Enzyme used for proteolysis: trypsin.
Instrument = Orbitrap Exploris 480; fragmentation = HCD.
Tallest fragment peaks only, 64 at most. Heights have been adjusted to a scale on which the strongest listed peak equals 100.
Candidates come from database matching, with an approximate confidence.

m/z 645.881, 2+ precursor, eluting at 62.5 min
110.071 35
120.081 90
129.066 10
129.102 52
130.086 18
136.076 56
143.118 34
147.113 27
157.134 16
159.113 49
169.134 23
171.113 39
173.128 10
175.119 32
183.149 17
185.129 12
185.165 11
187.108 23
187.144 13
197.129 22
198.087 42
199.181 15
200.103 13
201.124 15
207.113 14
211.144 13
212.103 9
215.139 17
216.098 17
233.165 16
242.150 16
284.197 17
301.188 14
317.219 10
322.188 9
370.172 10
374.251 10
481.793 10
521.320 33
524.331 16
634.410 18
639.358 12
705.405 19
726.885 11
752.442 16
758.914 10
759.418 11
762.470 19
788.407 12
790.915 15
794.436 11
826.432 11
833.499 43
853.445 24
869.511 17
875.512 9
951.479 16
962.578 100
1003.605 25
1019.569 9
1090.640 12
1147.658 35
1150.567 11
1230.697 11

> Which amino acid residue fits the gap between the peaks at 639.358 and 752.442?
The gap comes to 113.084. The residue that fits is leucine or isoleucine (L/I), residue mass 113.084.

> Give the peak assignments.
y1 175.119; y4 524.331; y5 639.358; y6 752.442; y8 962.578; y8++ 481.793; b3 216.098; b3-H2O 198.087; Imm-H 110.071

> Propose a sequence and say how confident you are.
{"GSAIPLIDLHVR": "confident"}

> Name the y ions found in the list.
y1, y4, y5, y6 and y8.

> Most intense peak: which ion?
mz=962.578; ion=y8; description=the last 8 residues (PLIDLHVR), charge 1+